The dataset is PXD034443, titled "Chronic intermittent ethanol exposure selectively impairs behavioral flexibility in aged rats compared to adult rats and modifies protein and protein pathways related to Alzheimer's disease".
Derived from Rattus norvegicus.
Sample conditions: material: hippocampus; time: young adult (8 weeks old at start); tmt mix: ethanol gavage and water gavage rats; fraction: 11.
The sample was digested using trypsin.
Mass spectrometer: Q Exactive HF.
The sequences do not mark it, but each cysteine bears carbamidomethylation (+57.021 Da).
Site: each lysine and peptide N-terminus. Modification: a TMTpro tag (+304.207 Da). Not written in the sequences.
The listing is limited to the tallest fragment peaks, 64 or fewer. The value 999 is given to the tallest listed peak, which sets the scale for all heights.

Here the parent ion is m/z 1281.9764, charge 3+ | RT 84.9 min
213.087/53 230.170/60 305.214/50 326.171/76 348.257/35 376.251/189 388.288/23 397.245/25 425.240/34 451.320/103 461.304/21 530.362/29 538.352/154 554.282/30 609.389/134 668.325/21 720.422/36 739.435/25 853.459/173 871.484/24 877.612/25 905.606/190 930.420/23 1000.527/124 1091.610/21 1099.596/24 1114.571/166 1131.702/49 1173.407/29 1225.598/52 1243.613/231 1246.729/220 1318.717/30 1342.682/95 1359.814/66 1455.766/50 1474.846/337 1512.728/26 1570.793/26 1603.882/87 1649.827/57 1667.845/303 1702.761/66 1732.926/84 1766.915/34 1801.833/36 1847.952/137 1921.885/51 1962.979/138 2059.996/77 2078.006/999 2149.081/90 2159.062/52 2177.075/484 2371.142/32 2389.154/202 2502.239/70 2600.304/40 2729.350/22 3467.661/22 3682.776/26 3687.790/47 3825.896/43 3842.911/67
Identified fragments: [(451.320, "y1"), (538.352, "y2"), (609.389, "y3"), (853.459, "y5"), (1000.527, "y6"), (1114.571, "y7"), (1243.613, "y8"), (1342.682, "y9"), (1455.766, "y10"), (1570.793, "y11"), (1667.845, "y12"), (1766.915, "y13"), (376.251, "b1"), (905.606, "b3"), (1131.702, "b5"), (1246.729, "b6"), (1359.814, "b7"), (1474.846, "b8"), (1603.882, "b9"), (1732.926, "b10"), (1847.952, "b11"), (1962.979, "b12"), (2078.006, "b13"), (2177.075, "b14"), (2389.154, "b16"), (2502.239, "b17"), (720.422, "y4-H2O"), (1225.598, "y8-H2O"), (1649.827, "y12-H2O"), (2059.996, "b13-H2O"), (2159.062, "b14-H2O"), (2371.142, "b16-H2O"), (348.257, "a1"), (877.612, "a3"), (2149.081, "a14"), (213.087, "internal PD"), (326.171, "internal PDL"), (425.240, "internal VPDL"), (530.362, "internal PK"), (554.282, "internal PDLVE"), (668.325, "internal PDLVEN"), (871.484, "internal PKPED"), (305.214, "cleaved tag")]
Candidate peptides:
1. APKPEDIDEEDDDVPDLVENFDEASK (almost certain)
Mods: only the fixed ones; Elemental formula: C148[13C]21H262N32[15N]6O62; Theoretical neutral mass: 3842.9043 Da; Mass error: +0.8 ppm; Share of listed intensity explained: 89%; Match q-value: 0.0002; Precursor neutral mass: 3842.907 Da; Order not fixed by the main ion series: P2-K3, P4-E5, D22-E23